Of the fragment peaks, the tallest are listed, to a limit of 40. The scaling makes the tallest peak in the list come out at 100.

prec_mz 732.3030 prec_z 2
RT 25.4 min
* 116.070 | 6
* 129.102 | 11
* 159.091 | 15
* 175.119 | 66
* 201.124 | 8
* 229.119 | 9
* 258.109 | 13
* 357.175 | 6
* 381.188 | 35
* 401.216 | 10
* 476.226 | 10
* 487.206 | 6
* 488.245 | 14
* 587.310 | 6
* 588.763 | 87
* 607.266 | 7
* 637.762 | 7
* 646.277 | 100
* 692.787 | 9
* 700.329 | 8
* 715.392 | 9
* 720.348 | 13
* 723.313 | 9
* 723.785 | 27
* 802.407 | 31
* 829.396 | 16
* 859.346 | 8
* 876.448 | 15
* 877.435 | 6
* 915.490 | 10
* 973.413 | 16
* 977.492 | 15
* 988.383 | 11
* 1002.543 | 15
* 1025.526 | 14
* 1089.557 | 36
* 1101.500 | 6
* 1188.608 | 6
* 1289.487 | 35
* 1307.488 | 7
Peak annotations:
  646.28 y9++
  588.76 y8++
  175.12 y1
  381.19 y5++
  1289.49 b10
  723.79 precursor-NH3++
  973.41 y7-NH3
  159.09 imm. W
  988.38 b8
  476.23 y3
  637.76 y9-NH3++
  487.21 y7-NH3++
Suggested sequence: GDDWNDREWDR, 99%
Modifications: none
Chemical formula: C61H82N20O23
Monoisotopic mass: 1462.5862 Da
Intensity explained: 56%
Bonds covered: 5 of 10
Protein's organism: Mus musculus
Precursor neutral mass: 1462.591 Da
Looks chimeric with: IDEETGVIETSDR (2+, m/z 732.35): b2 229.12, y5 607.27, y6 720.35, y8 876.45, y9 977.49

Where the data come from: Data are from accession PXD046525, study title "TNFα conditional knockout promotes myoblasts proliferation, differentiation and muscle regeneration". Biological source: Mus musculus. Enzyme: trypsin. MS instrument: Orbitrap Exploris 480 | fragmentation: HCD.